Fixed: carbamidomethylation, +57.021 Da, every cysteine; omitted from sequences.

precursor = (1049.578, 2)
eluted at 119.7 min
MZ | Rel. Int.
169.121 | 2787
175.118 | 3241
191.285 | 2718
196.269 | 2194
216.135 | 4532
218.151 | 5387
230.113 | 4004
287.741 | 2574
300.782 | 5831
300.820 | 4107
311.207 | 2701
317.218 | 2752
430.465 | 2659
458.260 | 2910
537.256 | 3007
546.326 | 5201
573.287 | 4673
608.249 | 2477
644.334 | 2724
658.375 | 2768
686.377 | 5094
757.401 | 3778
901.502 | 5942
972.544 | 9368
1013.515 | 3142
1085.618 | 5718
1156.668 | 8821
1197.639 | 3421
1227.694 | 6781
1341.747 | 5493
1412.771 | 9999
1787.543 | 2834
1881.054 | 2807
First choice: SKLEDIANAALAANAVTQVAK, probability 99%
Elemental formula: C90H156N26O31; Explained intensity: 72%; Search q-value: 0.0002; Source protein: Sec1 family domain-containing protein 1 (Scfd1, Q62991); Species: Rattus norvegicus; Precursor neutral mass: 2097.141 Da
Assignments:
ion	m/z
y2	218.151
y3	317.218
y5	546.326
y9	901.502
y10	972.544
y11	1085.618
y12	1156.668
y13	1227.694
y14	1341.747
y15	1412.771
b2	216.135
b4	458.260
b5	573.287
b6	686.377
b7	757.401
b10	1013.515
b12	1197.639
b3-18	311.207
a6	658.375
internal-TQ	230.113

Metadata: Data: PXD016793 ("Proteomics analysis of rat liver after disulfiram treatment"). Sample species: Rattus norvegicus. Conditions of this sample: strain: Sprague-Dawley; material: liver; treatment: none (standard diet alone); dose: 0 mg/kg body weight; medium: standard diet; time: 12 weeks. The sample was digested using trypsin. The instrument was Q Exactive, and the fragmentation method was HCD.